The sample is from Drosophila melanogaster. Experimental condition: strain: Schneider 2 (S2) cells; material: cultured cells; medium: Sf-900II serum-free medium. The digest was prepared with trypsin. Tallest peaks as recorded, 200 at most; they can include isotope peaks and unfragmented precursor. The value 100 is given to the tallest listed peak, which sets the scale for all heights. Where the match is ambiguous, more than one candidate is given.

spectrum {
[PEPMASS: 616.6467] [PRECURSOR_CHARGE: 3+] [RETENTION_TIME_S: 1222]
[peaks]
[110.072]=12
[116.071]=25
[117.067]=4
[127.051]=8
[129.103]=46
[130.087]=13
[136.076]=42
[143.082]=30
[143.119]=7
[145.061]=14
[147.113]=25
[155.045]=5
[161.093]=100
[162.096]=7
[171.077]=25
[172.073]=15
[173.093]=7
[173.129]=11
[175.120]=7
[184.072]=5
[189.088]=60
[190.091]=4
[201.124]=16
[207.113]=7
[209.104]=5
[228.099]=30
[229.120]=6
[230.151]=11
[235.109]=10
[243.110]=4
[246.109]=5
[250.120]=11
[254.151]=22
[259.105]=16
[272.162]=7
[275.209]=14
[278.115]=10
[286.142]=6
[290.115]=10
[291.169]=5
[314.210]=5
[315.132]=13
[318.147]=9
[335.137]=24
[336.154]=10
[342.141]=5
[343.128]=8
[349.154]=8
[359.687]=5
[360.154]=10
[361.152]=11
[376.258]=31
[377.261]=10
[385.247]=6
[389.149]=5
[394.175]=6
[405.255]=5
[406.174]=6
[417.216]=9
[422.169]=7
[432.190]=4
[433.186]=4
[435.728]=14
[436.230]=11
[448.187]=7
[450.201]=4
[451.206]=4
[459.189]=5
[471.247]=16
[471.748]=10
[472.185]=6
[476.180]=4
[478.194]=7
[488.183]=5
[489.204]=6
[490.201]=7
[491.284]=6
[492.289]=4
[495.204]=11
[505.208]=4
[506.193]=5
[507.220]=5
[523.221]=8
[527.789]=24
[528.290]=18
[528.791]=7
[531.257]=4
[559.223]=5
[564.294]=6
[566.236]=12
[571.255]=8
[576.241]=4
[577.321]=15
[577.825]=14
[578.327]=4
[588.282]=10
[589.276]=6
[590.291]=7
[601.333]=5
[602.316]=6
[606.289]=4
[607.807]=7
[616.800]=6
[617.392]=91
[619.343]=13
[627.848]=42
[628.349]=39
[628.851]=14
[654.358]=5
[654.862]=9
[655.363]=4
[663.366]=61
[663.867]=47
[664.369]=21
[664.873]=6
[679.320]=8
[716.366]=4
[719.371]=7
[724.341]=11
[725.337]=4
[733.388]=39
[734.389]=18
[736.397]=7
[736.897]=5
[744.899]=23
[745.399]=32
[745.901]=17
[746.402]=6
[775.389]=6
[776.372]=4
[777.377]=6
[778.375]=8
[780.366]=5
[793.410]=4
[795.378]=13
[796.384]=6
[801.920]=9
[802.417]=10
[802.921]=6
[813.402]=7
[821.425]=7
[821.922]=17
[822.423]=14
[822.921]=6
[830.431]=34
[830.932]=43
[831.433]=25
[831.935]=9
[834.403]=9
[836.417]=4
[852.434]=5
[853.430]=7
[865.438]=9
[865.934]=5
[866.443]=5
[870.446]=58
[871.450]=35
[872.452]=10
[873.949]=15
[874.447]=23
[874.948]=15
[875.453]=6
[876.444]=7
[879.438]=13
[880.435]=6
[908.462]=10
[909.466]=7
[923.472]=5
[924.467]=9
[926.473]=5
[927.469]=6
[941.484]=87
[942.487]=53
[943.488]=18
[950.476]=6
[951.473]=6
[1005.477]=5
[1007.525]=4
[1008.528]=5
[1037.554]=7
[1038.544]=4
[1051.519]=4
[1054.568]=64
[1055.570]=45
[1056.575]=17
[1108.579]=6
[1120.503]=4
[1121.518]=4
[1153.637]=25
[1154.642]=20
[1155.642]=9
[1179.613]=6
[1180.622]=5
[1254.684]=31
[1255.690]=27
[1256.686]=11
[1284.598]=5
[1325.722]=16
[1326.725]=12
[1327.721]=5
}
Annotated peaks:
147.11	y1
275.21	y2
376.26	y3
491.28	y4
619.34	y5
733.39	y6
870.45	y7
435.73	y7^2+
941.48	y8
471.25	y8^2+
1054.57	y9
527.79	y9^2+
1153.64	y10
577.32	y10^2+
1254.68	y11
627.85	y11^2+
1325.72	y12
663.37	y12^2+
744.90	y13^2+
801.92	y14^2+
830.43	y15^2+
873.95	y16^2+
189.09	b2
246.11	b3
360.15	b4
523.22	b5
129.10	y1-18
130.09	y1-17
601.33	y5-18
602.32	y5-17
716.37	y6-17
852.43	y7-18
923.47	y8-18
924.47	y8-17
654.36	y12-18^2+
793.41	y14-17^2+
821.43	y15-18^2+
821.92	y15-17^2+
865.44	y16-17^2+
171.08	b2-18
228.10	b3-18
342.14	b4-18
343.13	b4-17
505.21	b5-18
506.19	b5-17
576.24	b6-18
161.09	a2
117.07	internal SG-28
127.05	internal SG-18
145.06	internal SG
172.07	internal GN
173.09	internal AT
173.13	internal TV-28
201.12	internal TV
207.11	internal YA-28
209.10	internal AH
230.15	internal TK
235.11	internal YA
243.11	internal NQ
250.12	internal NY-28
254.15	internal ATV-18
259.11	internal SGN
272.16	internal ATV
278.12	internal NY
314.21	internal TVI
335.14	internal GNY
349.15	internal NYA
385.25	internal ATVI
406.17	internal GNYA
422.17	internal SGNY
436.23	internal IAHN
450.20	internal NYAT
451.21	internal AHNQ
459.19	internal NQDT
110.07	immonium H
136.08	immonium Y
162.10	a2 M+1
190.09	b2 M+1
377.26	y3 M+1
471.75	y8^2+ M+1
492.29	y4 M+1
528.29	y9^2+ M+1
528.79	y9^2+ M+2
577.83	y10^2+ M+1
578.33	y10^2+ M+2
628.35	y11^2+ M+1
628.85	y11^2+ M+2
663.87	y12^2+ M+1
664.37	y12^2+ M+2
664.87	y12^2+ M+3
734.39	y6 M+1
745.40	y13^2+ M+1
745.90	y13^2+ M+2
746.40	y13^2+ M+3
802.42	y14^2+ M+1
802.92	y14^2+ M+2
822.42	y15-17^2+ M+1
822.92	y15-17^2+ M+2
830.93	y15^2+ M+1
831.43	y15^2+ M+2
831.94	y15^2+ M+3
865.93	y16-17^2+ M+1
866.44	y16-17^2+ M+2
871.45	y7 M+1
872.45	y7 M+2
874.45	y16^2+ M+1
874.95	y16^2+ M+2
875.45	y16^2+ M+3
942.49	y8 M+1
943.49	y8 M+2
1055.57	y9 M+1
1056.58	y9 M+2
1154.64	y10 M+1
1155.64	y10 M+2
1255.69	y11 M+1
1256.69	y11 M+2
1326.73	y12 M+1
1327.72	y12 M+2
Candidates, best first:
#1 TSGNYATVIAHNQDTKK, probability 99%
Elemental formula: C78H126N24O28
Precursor mass error: +0.5 ppm
Explained intensity: 76%
Cleavages seen: 16 of 16
Observed mass: 1846.918 Da
Order taken from the database: none